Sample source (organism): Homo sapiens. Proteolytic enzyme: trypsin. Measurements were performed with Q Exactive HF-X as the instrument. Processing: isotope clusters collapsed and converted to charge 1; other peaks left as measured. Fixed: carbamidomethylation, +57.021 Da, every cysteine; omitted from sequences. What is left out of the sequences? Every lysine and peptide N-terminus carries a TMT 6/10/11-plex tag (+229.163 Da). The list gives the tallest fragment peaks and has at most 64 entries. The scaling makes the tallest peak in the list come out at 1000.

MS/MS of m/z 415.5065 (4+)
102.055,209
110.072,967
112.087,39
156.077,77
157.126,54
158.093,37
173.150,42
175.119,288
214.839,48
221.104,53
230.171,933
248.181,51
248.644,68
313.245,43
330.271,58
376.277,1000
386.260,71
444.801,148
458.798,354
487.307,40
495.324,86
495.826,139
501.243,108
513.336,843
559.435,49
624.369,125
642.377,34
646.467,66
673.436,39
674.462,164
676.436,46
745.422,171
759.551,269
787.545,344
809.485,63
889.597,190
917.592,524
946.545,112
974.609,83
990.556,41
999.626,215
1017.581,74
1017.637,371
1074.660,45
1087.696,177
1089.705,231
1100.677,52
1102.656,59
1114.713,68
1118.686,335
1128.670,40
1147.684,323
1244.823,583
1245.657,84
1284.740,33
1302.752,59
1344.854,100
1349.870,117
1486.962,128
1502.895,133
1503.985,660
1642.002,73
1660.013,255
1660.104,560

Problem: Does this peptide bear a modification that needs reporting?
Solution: Modifications to report: none.

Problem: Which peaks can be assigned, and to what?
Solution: 376.277: y1; 110.072: Imm-H; 230.171: whole tag; 513.336: y2; 1017.637: b5; 458.798: b4 2+; 787.545: b3; 759.551: a3; 999.626: b5-H2O; 102.055: Imm-E; 674.462: b2; 624.369: y3-H2O; 495.324: y2-H2O; 646.467: a2; 559.435: a1; 1128.670: b6-H2O; 642.377: y3

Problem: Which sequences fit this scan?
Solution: KSLETEHK
Assignment confidence: 0.99
Other contenders: none

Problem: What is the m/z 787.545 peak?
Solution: The ion observed at m/z 787.545 is b3. It represents the first 3 residues (KSL), charge 1+.